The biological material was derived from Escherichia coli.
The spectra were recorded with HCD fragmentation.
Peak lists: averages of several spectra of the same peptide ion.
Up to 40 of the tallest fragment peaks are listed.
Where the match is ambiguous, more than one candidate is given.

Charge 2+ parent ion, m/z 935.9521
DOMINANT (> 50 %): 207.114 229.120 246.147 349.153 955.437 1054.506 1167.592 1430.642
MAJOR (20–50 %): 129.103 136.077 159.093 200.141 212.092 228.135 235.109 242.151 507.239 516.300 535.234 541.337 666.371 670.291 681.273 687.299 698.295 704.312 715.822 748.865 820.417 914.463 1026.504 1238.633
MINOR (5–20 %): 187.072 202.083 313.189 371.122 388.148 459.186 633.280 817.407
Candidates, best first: {"SFNWYKEVIASNGENL": 0.99}
Modified residues: none
Elemental formula: C85H123N21O27
Calculated mass: 1869.8897 Da
Explained intensity: 69%
Backbone bonds with an ion: 10 of 15
Order not shown by the fragments: S1-F2, K6-E7, S11-G13, N15-L16
Ions assigned: imm Y at 136.077, imm W at 159.093, internal GE at 187.072, internal SN at 202.083, a2 at 207.114, y2-H2O at 228.135, y2-NH3 at 229.120, b2 at 235.109, y2 at 246.147, b3 at 349.153, internal SNGE at 388.148, a4 at 507.239, b4 at 535.234, y6 at 633.280, b5-NH3 at 681.273, y7-NH3 at 687.299, b5 at 698.295, b13²⁺ at 748.865, y8 at 817.407, b7 at 955.437, a8 at 1026.504, b8 at 1054.506, b9 at 1167.592, b10 at 1238.633